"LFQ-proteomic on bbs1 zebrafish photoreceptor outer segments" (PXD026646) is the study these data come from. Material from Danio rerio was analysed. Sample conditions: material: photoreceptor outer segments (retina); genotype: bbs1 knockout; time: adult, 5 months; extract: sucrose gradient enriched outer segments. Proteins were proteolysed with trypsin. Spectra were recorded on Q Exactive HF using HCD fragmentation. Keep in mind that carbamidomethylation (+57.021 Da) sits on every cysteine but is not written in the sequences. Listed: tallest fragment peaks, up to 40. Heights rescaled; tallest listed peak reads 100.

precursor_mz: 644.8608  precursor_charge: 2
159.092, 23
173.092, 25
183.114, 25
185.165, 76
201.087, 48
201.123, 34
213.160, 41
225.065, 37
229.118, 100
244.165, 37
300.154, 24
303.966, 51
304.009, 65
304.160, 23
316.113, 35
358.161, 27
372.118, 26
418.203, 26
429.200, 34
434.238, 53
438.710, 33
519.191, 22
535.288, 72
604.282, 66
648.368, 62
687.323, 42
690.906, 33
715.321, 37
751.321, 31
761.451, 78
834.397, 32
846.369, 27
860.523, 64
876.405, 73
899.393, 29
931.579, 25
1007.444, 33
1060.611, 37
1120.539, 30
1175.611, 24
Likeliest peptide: LDEAVLLTWTK (secure)
Share of listed intensity explained: 42%
Bonds covered: 8 of 10
Protein match: hexokinase (hk1, Q7ZUM3)
Precursor neutral mass: 1287.707 Da
Order not fixed by the main ion series: W9-K11
Identified fragments: 229.118 is b2 | 761.451 is y6 | 535.288 is y4 | 860.523 is y7 | 648.368 is y5 | 434.238 is y3 | 1060.611 is y9 | 316.113 is internal DEA | 201.123 is a2 | 429.200 is b4 | 358.161 is b3 | 931.579 is y8 | 300.154 is internal EAV | 1175.611 is y10 | 159.092 is immonium W